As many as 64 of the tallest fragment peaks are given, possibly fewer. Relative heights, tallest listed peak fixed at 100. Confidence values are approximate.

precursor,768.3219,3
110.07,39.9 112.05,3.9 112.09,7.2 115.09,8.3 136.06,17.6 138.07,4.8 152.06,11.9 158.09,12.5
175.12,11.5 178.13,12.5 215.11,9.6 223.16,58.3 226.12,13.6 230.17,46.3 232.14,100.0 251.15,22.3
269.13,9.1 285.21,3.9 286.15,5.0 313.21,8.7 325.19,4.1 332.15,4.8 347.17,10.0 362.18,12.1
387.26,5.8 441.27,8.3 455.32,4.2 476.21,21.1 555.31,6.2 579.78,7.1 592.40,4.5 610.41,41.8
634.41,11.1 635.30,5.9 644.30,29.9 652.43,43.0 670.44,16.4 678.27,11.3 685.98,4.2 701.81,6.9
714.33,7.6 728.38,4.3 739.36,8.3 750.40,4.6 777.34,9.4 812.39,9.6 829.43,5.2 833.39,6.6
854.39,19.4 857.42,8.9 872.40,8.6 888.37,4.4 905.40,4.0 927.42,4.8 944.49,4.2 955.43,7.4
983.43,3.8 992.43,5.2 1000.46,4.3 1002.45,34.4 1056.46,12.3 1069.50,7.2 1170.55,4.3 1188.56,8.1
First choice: (+229.16)-M(+15.99)QNS(+79.97)DDERPQVSDEDGR (confidence 99%)
Modified residues: a TMT 6/10/11-plex tag on the N-terminus, oxidation on M1 and phosphorylation on S4
Molecular formula: C83[13C]4H141N27[15N]O41PS
Precursor error: +2.9 ppm
Share of listed intensity explained: 41%
Order taken from the database: M1-D5, S12-D13
Ions assigned:
| m/z | ion |
|---|---|
| 232.14 | y2 |
| 230.17 | cleaved tag |
| 1002.45 | y9 |
| 644.30 | y11++ |
| 476.21 | y4 |
| 158.09 | y1-NH3 |
| 175.12 | y1 |
| 678.27 | y6 |
| 347.17 | y3 |
| 215.11 | y2-NH3 |
| 777.34 | y7 |
| 441.27 | b2-CH4SO |
| 112.09 | immonium R-NH3 |
| 579.78 | y10++ |
| 701.81 | y12++ |
| 555.31 | b3-CH4SO |
| 635.30 | y11-H2O++ |
| 888.37 | y8-NH3 |
| 325.19 | int(PQV) |
| 905.40 | y8 |

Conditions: Source species: Mus musculus.